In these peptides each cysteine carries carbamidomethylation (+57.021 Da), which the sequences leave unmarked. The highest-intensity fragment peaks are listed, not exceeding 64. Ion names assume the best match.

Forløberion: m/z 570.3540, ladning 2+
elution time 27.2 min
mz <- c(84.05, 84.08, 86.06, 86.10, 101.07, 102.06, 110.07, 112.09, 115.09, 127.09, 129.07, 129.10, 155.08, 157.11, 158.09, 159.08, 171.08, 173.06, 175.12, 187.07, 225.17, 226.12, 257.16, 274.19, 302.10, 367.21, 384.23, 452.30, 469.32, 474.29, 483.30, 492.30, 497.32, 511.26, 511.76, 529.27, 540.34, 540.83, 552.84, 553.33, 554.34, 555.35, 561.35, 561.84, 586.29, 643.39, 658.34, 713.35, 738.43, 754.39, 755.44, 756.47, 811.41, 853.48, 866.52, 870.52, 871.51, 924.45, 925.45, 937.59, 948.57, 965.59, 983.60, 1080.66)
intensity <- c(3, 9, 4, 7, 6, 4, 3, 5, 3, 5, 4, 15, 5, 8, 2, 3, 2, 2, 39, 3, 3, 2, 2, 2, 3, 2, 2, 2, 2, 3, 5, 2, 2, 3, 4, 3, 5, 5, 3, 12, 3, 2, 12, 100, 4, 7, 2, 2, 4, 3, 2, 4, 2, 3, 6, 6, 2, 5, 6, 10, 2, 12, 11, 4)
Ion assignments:
y1: 175.12
y2: 274.19
y6: 643.39
y7: 756.47
y8: 870.52
y9: 983.60
y9^2: 492.30
b3: 384.23
b4: 497.32
b5: 554.34
b7: 738.43
b8: 866.52
b9: 965.59
b9^2: 483.30
y1-H2O: 157.11
y1-NH3: 158.09
y2-NH3: 257.16
y8-NH3: 853.48
b3-NH3: 367.21
b9-NH3: 948.57
b9-H2O^2: 474.29
a4: 469.32
a9: 937.59
prec-H2O^2: 561.35
prec-NH3^2: 561.84
int. GP-CO: 127.09
int. GP: 155.08
imm. K-NH3: 84.08
imm. L/I: 86.10
imm. R-NH3: 112.09
Peptide: RLNIGPSKVR - 0.99
Molecular formula: C49H90N18O13 | Calculated mass: 1138.6935 Da | Error: -0.0 ppm | Explained intensity: 68% | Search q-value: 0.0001

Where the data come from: Sampled organism(s): Homo sapiens. The protease here was trypsin. Spectra from Q Exactive, fragmentation method HCD.